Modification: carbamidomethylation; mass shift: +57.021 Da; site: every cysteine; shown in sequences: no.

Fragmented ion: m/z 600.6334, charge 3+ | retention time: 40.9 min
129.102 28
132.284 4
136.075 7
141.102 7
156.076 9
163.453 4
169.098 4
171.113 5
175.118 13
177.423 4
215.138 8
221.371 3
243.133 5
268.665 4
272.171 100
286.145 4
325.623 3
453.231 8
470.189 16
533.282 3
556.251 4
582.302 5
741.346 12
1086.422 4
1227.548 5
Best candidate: ELIDLKDTMPAADDPR (90%)
PTMs: none
Elemental formula: C76H126N20O28S
Theoretical neutral mass: 1798.8771 Da
Taxon: Toxoplasma gondii
Observed mass: 1798.878 Da
Ions assigned: [(141.10, "int. PA-CO"), (169.10, "int. PA"), (175.12, "y1"), (215.14, "a2"), (243.13, "b2"), (272.17, "y2"), (453.23, "b4-H2O"), (470.19, "int. PAADD"), (741.35, "y7")]

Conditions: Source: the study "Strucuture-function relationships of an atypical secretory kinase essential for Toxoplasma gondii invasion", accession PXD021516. The origin of the sample is Toxoplasma gondii GT1. RON4 immunoprecipitate run into SDS-PAGE gel, in-gel trypsin digestion, nanoLC (Easy nLC 1000, C18) on Q Exactive Plus Orbitrap. Peptides were generated by digestion with trypsin. The data come from Q Exactive Plus.